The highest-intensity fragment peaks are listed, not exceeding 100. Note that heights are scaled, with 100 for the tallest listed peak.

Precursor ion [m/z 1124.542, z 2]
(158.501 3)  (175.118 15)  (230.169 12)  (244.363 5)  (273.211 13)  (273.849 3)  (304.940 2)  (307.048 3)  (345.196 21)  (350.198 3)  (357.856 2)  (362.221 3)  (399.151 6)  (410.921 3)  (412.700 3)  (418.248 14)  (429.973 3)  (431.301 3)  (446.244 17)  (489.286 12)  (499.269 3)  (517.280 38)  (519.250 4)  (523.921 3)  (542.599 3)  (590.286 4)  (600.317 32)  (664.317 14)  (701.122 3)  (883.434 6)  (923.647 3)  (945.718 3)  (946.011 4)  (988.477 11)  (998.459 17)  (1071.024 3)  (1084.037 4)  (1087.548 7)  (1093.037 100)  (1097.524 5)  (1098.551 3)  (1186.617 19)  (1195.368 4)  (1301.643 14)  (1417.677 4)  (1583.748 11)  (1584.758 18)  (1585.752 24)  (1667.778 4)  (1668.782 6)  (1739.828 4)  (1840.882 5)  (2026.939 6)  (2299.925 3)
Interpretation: (+229.16)-DTAM(+15.99)PADDVVANNVANTER
Match confidence: near certain
Alternative assignments: -
Elemental formula: C88[13C]4H151N26[15N]O36S
Calculated mass: 2247.0640 Da
Intensity explained: 59%
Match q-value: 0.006
Measured neutral mass: 2247.069 Da
Assignments: 175.12 (y1), 519.25 (y4), 590.29 (y5), 988.48 (y9), 1087.55 (y10), 1186.62 (y11), 1301.64 (y12), 1584.76 (y15), 345.20 (b1), 446.24 (b2), 517.28 (b3), 664.32 (b4), 499.27 (b3-H2O), 600.32 (b4-CH4SO), 883.43 (b7-CH4SO), 998.46 (b8-CH4SO), 1097.52 (b9-CH4SO), 418.25 (a2), 489.29 (a3), 399.15 (internal PADD), 230.17 (intact tag), 1585.75 (y15 isotope)

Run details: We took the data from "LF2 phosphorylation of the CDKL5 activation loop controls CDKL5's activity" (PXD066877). The material is from Chlamydomonas reinhardtii. The sample: method: TMT 6-plex, Q Exactive Plus. For digestion, trypsin was used. Precursor fragmentation: HCD.